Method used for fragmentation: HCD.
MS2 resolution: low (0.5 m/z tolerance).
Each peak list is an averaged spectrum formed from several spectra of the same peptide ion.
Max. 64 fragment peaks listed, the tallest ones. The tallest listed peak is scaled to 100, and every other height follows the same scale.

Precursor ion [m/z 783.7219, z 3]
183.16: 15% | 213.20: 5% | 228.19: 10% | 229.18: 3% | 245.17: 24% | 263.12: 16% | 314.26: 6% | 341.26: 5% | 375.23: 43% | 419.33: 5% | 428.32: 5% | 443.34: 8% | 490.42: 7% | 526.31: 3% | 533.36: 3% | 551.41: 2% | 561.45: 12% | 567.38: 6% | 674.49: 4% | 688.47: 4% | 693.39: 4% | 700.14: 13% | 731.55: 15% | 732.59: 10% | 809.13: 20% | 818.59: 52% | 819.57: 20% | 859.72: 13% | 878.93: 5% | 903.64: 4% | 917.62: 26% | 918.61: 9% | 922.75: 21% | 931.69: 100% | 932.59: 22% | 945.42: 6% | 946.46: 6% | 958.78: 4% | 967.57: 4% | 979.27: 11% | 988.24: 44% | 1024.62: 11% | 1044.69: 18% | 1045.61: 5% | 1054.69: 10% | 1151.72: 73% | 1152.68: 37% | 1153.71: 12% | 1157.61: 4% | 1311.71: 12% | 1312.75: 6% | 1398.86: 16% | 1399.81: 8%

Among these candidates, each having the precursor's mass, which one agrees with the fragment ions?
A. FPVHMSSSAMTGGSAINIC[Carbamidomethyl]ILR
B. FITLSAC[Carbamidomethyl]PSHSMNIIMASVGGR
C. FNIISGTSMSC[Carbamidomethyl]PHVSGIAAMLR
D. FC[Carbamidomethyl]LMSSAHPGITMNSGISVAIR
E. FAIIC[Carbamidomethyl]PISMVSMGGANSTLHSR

FNIISGTSMSC[Carbamidomethyl]PHVSGIAAMLR, option C. The b and y ion matches total 3 for A, 2 for B, 19 for C, 2 for D and 3 for E.

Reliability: secure
Peak annotations:
- 419.33: y3
- 490.42: y4
- 561.45: y5
- 674.49: y6
- 731.55: y7
- 818.59: y8
- 917.62: y9
- 1054.69: y10
- 1151.72: y11
- 1311.71: y12
- 1398.86: y13
- 700.14: y13++
- 809.13: y15++
- 859.72: y16++
- 931.69: y18++
- 988.24: y19++
- 1044.69: y20++
- 375.23: b3
- 878.93: y17-H2O++
- 922.75: y18-H2O++
- 979.27: y19-H2O++
- 245.17: b2-NH3
- 819.57: y8 M+1
- 918.61: y9 M+1
- 1152.68: y11 M+1
- 1312.75: y12 M+1
- 1399.81: y13 M+1